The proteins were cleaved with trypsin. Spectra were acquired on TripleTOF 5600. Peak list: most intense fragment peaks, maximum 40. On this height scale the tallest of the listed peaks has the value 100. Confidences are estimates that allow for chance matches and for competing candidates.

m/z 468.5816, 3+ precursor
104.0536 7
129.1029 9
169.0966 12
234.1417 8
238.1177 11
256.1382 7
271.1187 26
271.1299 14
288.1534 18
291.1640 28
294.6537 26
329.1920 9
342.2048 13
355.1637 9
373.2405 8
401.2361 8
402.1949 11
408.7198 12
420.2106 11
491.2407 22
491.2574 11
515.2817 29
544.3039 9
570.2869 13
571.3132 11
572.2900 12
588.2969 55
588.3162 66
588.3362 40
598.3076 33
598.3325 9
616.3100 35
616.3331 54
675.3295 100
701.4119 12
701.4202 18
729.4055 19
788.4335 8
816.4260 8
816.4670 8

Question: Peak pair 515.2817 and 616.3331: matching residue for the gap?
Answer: They sit 101.0514 apart, and that matches threonine (T) (residue mass 101.0477).

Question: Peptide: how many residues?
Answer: Residues: 13.

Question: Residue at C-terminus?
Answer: Residue: lysine (K).

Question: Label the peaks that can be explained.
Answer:
234.1417  y2
291.1640  y3
420.2106  y4
491.2407  y5
588.2969  y6
294.6537  y6++
675.3295  y7
288.1534  b2
401.2361  b3
515.2817  b4
616.3331  b5
729.4055  b6
816.4260  b7
408.7198  b7++
129.1029  y1-H2O
402.1949  y4-H2O
570.2869  y6-H2O
271.1187  b2-NH3
598.3076  b5-H2O
373.2405  a3
701.4119  a6
169.0966  internal-PA
104.0536  immonium M

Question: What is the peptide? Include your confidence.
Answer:
- MRLNTLSPAEGSK - 0.99

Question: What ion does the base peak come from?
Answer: Assignment for m/z 675.3295: y7, i.e. the last 7 residues (SPAEGSK), charge 1+.

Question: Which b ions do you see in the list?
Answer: b2, b3, b4, b5, b6 and b7.